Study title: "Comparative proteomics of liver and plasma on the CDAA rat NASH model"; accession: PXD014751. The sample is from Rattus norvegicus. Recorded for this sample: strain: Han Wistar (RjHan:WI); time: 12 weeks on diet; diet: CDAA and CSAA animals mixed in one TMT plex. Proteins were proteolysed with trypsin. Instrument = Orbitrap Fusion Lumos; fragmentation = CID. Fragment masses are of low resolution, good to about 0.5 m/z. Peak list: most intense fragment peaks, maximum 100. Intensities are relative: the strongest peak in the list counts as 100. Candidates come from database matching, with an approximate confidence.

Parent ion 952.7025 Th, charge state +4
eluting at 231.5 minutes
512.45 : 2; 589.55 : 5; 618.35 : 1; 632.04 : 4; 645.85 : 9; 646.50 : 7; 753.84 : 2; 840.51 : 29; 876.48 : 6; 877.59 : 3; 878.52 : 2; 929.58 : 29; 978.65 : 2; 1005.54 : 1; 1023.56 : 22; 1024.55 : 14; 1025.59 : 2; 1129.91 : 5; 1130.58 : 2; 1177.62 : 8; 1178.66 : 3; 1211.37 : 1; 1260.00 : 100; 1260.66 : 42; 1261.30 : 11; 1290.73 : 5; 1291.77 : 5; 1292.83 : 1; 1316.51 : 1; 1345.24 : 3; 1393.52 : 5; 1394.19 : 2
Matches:
1) [+229.1629]-LFQEEFPGIPYPPDAAVEC[+57.0215]HRGEC[+57.0215]QSEGVLF (low, 60%)
Observed mass: 3806.781 Da
Fragment assignments:
mz,ion
1129.91,y20^2+
1260.00,y22^2+
840.51,y22^3+
1393.52,y25^2+
929.58,y25^3+
618.35,b3
876.48,b5
1023.56,b6
1177.62,b8
1290.73,b9
645.85,b9^2+
877.59,b5 isotope
1024.55,b6 isotope
1178.66,b8 isotope
1291.77,b9 isotope